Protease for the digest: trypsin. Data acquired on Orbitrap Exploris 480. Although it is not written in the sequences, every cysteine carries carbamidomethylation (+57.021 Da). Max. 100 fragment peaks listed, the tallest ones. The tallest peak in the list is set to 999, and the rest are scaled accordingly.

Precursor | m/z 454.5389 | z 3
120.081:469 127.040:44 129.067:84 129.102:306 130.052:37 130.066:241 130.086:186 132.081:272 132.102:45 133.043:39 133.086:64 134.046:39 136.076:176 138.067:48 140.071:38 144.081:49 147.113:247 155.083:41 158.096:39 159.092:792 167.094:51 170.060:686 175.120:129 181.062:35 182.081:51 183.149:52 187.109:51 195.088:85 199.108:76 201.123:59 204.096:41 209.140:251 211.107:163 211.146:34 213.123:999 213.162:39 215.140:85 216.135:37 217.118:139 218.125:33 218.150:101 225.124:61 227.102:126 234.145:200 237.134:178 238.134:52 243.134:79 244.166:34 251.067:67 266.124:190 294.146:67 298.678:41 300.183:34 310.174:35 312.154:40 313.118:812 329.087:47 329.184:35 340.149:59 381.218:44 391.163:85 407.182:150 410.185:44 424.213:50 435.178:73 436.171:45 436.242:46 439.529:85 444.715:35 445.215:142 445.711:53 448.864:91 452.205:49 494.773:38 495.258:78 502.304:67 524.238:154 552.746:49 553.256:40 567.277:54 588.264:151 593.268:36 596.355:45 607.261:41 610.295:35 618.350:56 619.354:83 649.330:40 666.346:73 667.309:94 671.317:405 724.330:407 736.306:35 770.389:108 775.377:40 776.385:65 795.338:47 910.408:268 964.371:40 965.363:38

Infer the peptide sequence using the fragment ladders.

Precursor (3+) at m/z 454.5389: neutral mass 1360.595 Da.

We read the y series from the C-terminus, starting from water plus a proton (19.018):
y1 147.113: +128.095 = K
y2 234.145: +87.032 = S
y3 381.218: +147.073 = F
y4 495.258: +114.040 = N
y5 610.295: +115.037 = D
y6 667.309: +57.014 = G
y7 724.330: +57.021 = G
y8 910.408: +186.078 = W
Interval from the last y ion to the full peptide (MH+): 451.19 = an open gap

Result: {451.19}WGGDNFSK, incomplete where a mass is shown.

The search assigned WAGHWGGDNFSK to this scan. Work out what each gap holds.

- WAGH: calculated 451.197, observed 451.19
Total: 1360.595 Da calculated, 1360.595 Da from the precursor.

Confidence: 99%
Fragment annotation:
159.09 immonium W
120.08 immonium F
724.33 y_7
129.10 y_1-H2O
910.41 y_8
147.11 y_1
234.15 y_2
266.12 internal AGH
130.09 y_1-NH3
524.24 y_9^2+
588.26 y_11^2+
217.12 y_2-NH3
667.31 y_6
448.86 precursor-NH3^3+
495.26 y_4
424.21 a_4
552.75 y_10^2+
452.21 b_4
381.22 y_3
964.37 b_9-NH3
216.14 y_2-H2O
593.27 y_5-NH3
610.30 y_5